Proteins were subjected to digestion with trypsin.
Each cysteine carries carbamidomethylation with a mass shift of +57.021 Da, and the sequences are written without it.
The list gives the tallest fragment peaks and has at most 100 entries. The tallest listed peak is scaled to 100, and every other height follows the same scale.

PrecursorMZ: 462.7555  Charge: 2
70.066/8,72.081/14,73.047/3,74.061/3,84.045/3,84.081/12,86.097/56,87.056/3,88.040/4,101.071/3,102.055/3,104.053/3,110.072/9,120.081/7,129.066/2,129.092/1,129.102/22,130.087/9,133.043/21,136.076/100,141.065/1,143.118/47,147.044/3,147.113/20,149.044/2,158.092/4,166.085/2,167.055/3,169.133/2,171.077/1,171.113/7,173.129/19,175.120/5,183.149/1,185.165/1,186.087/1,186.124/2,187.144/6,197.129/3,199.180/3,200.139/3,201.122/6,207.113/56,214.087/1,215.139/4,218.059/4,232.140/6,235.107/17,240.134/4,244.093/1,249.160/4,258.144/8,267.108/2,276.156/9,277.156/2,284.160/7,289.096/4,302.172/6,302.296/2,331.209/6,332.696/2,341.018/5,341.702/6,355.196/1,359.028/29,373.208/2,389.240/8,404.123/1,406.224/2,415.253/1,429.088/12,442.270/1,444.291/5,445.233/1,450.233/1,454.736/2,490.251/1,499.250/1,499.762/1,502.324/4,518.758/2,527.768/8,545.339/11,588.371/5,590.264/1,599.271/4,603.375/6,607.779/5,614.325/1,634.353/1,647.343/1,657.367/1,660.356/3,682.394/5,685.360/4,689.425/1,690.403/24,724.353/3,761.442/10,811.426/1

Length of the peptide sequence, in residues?
8 amino acid residues.

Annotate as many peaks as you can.
y1+ +K at 147.11, y2+ +E at 276.16, y3+ +I at 389.24, y4+ +L at 502.32, y5+ +T at 603.38, y6+ +S at 690.40, y7+ +A at 761.44, b2+ +YA at 235.11, y1-H2O+ at 129.10, y1-NH3+ at 130.09, y2-H2O+ at 258.14, a2+ at 207.11, int TL-CO at 187.14, int TL-H2O at 197.13, int TL at 215.14, int STL-H2O at 284.16, int STL at 302.17, int ASTL at 373.21, int STLI at 415.25, imm(T) at 74.06, imm(E-H2O) at 84.05, imm(K-NH3) at 84.08, imm(L/I) at 86.10, imm(E) at 102.06, imm(Y) at 136.08

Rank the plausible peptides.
{"YASTLIEK": 0.99}

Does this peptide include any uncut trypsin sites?
The peptide contains none.

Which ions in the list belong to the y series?
y1, y2, y3, y4, y5, y6 and y7.

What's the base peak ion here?
m/z 136.076 is due to imm(Y), that is, the immonium ion of tyrosine.

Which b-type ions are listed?
b2.